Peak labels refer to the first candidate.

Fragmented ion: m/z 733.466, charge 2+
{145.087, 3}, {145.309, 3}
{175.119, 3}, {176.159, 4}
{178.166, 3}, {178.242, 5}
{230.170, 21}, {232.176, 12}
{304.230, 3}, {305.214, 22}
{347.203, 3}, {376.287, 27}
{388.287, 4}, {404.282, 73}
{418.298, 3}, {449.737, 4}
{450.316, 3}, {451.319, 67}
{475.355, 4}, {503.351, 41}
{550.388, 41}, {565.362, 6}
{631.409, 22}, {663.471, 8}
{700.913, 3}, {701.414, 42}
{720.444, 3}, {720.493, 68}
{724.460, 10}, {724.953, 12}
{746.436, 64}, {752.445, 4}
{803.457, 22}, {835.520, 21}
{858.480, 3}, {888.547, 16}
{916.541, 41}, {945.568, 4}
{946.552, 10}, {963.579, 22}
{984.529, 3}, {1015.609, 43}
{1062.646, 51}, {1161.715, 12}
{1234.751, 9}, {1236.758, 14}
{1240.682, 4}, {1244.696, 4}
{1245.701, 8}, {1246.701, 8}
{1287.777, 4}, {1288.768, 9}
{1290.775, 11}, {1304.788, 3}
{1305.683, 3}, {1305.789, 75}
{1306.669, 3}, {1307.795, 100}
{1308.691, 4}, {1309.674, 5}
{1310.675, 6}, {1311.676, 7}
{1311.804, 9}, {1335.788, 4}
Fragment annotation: y1 +K[+304.2071] 451.319, y2 +V 550.388, y3 +I 663.471, y4 +G 720.493, y5 +D 835.520, y6 +Q 963.579, y7 +V 1062.646, b1 +[+304.2071]-V 404.282, b2 +V 503.351, b3 +Q 631.409, b4 +D 746.436, b5 +G 803.457, b6 +I 916.541, b7 +V 1015.609, y6-18 945.568, y6-17 946.552, a1 376.287, a2 475.355, a6 888.547, precursor-18(2+) 724.460, precursor-17(2+) 724.953, intact tag 305.214
Leading candidate: [+304.2071]-VVQDGIVK[+304.2071]
P(correct): 0.99
Could also be: -
Modifications: a TMTpro tag on the N-terminus and a TMTpro tag on K8; Chemical formula: C54[13C]14H118N12[15N]4O18; Intensity explained: 61%; Backbone bonds with an ion: 7 of 7; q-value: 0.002; Residues the ladder does not order: none

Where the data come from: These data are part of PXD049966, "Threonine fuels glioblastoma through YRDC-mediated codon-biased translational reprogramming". Organism: Homo sapiens. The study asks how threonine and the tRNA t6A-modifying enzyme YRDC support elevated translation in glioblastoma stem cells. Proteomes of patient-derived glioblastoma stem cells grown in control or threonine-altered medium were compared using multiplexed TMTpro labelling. Peptides were produced with trypsin as the protease. Fragment spectra were generated by HCD and measured on Orbitrap Fusion Lumos.